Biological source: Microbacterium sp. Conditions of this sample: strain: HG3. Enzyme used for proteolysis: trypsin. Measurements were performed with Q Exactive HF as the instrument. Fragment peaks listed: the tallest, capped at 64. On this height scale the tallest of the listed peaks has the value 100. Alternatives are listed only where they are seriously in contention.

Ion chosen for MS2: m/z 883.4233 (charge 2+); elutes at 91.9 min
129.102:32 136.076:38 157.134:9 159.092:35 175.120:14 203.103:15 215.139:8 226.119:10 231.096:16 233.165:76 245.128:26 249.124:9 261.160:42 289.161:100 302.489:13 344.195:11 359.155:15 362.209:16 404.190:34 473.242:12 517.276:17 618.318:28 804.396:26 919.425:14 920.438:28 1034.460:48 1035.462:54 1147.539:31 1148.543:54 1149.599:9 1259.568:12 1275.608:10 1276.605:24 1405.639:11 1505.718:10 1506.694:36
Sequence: LFTEQLDDWTLDGGR (more likely than not, 75%); or LFTEQIDDWTLDGGR (less likely, 25%)
Identified fragments under the best match: imm W (159.092), y1 (175.120), internal TE-CO (203.103), internal TL (215.139), internal TE (231.096), a2 (233.165), internal FT (249.124), b2 (261.160), y3 (289.161), b3-H2O (344.195), internal TEQ (359.155), b3 (362.209), y4 (404.190), b4-H2O (473.242), y5 (517.276), y6 (618.318), y7 (804.396), y8 (919.425), y9 (1034.460), y9 isotope (1035.462), y10 (1147.539), b9 (1148.543), y11 (1275.608)